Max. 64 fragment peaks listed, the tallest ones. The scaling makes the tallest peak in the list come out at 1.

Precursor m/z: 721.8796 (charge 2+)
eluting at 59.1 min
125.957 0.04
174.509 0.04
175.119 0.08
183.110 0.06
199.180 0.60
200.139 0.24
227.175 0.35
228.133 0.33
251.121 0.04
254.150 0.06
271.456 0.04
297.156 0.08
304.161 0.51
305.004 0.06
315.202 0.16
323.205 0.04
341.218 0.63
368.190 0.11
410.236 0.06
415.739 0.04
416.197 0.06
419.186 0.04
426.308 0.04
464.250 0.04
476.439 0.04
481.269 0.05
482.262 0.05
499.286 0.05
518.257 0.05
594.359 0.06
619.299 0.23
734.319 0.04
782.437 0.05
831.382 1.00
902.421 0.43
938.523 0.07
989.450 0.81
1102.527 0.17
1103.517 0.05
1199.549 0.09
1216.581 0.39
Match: LINLSAPDTVDER (99%)
Mods: none; Theoretical neutral mass: 1441.7413 Da; Error: +2.3 ppm; Share of listed intensity explained: 83%; Precursor neutral mass: 1441.745 Da; Stretches of unproven order: none
Matched peaks: 175.119 is y1, 304.161 is y2, 419.186 is y3, 518.257 is y4, 619.299 is y5, 734.319 is y6, 831.382 is y7, 416.197 is y7++, 902.421 is y8, 989.450 is y9, 1102.527 is y10, 1216.581 is y11, 227.175 is b2, 341.218 is b3, 1199.549 is y11-NH3, 323.205 is b3-H2O, 594.359 is b6-H2O, 199.180 is a2, 200.139 is int. IN-CO, 228.133 is int. IN

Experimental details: Digested with trypsin. The fragmentation method was HCD, and the measurements were made on Q Exactive HF-X.